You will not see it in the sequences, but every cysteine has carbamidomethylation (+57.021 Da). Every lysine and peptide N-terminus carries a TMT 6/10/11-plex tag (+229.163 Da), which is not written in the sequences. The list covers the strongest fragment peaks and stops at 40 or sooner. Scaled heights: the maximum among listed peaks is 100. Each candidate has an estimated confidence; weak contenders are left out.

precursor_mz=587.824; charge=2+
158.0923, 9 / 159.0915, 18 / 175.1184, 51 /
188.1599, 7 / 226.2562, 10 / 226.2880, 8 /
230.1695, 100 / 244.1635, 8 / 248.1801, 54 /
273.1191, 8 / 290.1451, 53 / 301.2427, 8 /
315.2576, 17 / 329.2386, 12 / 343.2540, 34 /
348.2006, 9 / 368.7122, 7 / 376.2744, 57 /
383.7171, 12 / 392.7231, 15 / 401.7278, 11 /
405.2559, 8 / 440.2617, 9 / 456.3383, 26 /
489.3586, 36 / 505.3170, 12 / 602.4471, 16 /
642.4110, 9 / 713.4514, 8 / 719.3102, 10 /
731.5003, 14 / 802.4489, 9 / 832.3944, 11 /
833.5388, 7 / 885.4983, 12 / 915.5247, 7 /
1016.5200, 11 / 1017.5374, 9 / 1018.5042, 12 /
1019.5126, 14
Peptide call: LLWAGDDR (0.99)
Modified residues: only the fixed ones; Chemical formula: C50[13C]4H84N13[15N]O15; Explained intensity: 49%; Bond coverage: 6 of 7; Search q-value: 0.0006; From protein: WD repeat-containing protein 13 (WDR13, Q9H1Z4); Location: 318-325; Protein's organism: Homo sapiens; Precursor neutral mass: 1173.633 Da; Stretches of unproven order: G5-D6
Peak annotations: 158.0923 [y1-NH3], 159.0915 [immonium W], 175.1184 [y1], 230.1695 [cleaved tag], 273.1191 [y2-NH3], 290.1451 [y2], 315.2576 [a1], 343.2540 [b1], 456.3383 [b2], 642.4110 [b3], 713.4514 [b4], 719.3102 [y6], 832.3944 [y7], 885.4983 [b6]

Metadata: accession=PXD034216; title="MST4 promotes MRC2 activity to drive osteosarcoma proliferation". Origin (species): Homo sapiens. Proteins were subjected to digestion with trypsin. Precursors were fragmented using HCD; instrument: Orbitrap Fusion.